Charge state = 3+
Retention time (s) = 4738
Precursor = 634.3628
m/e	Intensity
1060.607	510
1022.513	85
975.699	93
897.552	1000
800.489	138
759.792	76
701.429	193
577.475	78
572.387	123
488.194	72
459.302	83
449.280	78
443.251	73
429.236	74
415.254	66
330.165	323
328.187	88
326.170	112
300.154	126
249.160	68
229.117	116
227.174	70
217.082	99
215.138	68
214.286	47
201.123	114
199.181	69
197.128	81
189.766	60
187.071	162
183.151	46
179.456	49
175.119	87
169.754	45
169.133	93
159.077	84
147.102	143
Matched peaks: y1 = 175.119, y4 = 459.302, y5 = 572.387, y6 = 701.429, y7 = 800.489, y8 = 897.552, y8^2 = 449.280, y9 = 1060.607, b2 = 187.071, b3 = 300.154, a2 = 159.077, int PV-CO = 169.133, int PV = 197.128, int IL-CO = 199.181, int DL-CO = 201.123, int LT = 215.138, int TD = 217.082, int IL = 227.174, int DL = 229.117, int PVE = 326.170, int DLV = 328.187, int LTD = 330.165, int TDLV = 429.236, int ILTD = 443.251
Potential peptides:
- DAILTDLVYPVEIVGKR (prob. 0.99)
PTMs: none | Molecular formula: C87H145N21O26 | Error: -0.2 ppm | Bond coverage: 9 of 16 | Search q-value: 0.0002 | Protein: 40S ribosomal protein S7 (MMYC01_201837, A0A175WDV5) | Position in protein: 133-149 | Organism: Madurella mycetomatis | Neutral mass: 1900.067 Da | Peptide ends: one end was not made by the enzyme | Order not shown by the fragments: D1-A2, L4-V8, V14-K16

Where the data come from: The biological source of the sample is Madurella mycetomatis. Madurella mycetomatis grain formation was studied in a Galleria mellonella larval infection model by transcriptomics. Digestion protease: trypsin. For these measurements the instrument was Q Exactive and fragmentation was done by HCD.